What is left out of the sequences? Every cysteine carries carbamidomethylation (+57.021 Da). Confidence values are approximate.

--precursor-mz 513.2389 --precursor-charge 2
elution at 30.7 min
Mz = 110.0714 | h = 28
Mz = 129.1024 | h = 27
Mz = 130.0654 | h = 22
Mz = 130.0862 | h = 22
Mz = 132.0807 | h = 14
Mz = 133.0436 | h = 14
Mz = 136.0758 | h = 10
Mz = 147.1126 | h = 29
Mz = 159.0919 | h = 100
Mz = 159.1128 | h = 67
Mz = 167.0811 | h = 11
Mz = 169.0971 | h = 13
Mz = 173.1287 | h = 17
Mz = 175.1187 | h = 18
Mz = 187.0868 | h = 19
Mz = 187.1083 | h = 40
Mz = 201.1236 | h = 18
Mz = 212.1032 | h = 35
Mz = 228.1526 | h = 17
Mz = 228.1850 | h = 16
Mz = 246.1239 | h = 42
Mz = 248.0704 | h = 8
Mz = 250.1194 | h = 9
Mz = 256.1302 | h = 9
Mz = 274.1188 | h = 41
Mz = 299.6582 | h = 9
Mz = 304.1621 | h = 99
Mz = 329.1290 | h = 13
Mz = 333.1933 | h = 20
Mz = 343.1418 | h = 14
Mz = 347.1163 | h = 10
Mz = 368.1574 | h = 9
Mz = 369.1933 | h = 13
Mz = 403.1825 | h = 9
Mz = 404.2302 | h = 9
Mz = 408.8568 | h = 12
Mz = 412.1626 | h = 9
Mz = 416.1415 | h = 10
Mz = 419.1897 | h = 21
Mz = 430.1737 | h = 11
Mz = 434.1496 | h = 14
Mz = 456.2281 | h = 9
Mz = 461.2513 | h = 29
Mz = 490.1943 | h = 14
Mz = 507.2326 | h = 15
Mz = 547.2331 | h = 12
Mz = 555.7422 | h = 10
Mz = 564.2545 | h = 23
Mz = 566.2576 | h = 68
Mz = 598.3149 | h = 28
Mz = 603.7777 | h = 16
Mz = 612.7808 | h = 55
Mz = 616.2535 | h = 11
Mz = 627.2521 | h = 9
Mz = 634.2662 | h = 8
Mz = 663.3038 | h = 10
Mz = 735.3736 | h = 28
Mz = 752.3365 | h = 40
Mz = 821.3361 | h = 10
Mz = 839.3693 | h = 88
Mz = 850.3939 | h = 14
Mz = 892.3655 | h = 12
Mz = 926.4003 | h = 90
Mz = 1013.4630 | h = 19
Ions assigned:
ion	m/z
y1	175.1187
y2	304.1621
y3	419.1897
y4	566.2576
y5	752.3365
y6	839.3693
y7	926.4003
b2	187.1083
y5-NH3 2+	368.1574
b2-H2O	169.0971
b3-H2O	256.1302
a2	159.1128
internal-SW-CO	246.1239
internal-SW	274.1188
immonium W	159.0919
Leading candidate: VSSWFDER (prob. 99%)
Formula: C46H64N12O15; Theoretical neutral mass: 1024.4614 Da; Mass error: +1.8 ppm; Explained intensity: 48%; Cleavages seen: 7 of 7; Organism: Equus caballus; Order not fixed by the main ion series: none

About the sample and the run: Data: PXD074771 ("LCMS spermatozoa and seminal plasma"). The sample comes from Equus caballus. Ejaculates separated into seminal plasma and sperm pellet; proteins digested and analysed by Vanquish nanoLC with Orbitrap Exploris 240 in DDA mode; Sequest HT search against horse UniProt proteome, 1% FDR. Sample details: material: seminal plasma. The peptides result from digestion with trypsin. Fragmentation by HCD.